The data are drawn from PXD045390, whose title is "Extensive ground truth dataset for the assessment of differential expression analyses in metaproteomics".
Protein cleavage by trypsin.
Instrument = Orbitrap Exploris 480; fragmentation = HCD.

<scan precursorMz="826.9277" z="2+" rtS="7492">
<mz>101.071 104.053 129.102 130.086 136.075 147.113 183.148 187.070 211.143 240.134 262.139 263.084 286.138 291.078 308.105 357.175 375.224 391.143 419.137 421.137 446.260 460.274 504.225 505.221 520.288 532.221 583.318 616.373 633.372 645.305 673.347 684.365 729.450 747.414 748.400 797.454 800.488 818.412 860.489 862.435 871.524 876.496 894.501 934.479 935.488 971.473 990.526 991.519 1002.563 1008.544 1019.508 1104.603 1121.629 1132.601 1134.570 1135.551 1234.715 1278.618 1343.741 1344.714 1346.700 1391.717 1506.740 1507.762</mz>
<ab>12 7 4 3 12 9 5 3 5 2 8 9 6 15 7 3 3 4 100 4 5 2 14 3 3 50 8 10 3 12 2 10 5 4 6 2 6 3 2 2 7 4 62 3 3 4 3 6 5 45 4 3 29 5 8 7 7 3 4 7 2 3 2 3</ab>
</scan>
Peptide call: C(pyrocam)FQILNPITHALDK [75%]; alternatively something unlisted [25%]
Measured neutral mass: 1651.841 Da
Interpreted peaks: 147.113 y1; 262.139 y2; 375.224 y3; 446.260 y4; 583.318 y5; 684.365 y6; 797.454 y7; 894.501 y8; 1008.544 y9; 1121.629 y10; 1234.715 y11; 291.078 b2; 419.137 b3; 532.221 b4; 645.305 b5; 1278.618 b11; 1391.717 b12; 1506.740 b13; 129.102 y1-H2O; 130.086 y1-NH3; 876.496 y8-H2O; 990.526 y9-H2O; 991.519 y9-NH3; 1104.603 y10-NH3; 263.084 a2; 391.143 a3; 504.225 a4; 818.412 p-NH3^2+; 183.148 internal PI-CO; 211.143 internal PI; 520.288 internal PITHA; 633.372 internal PITHAL; 101.071 imm Q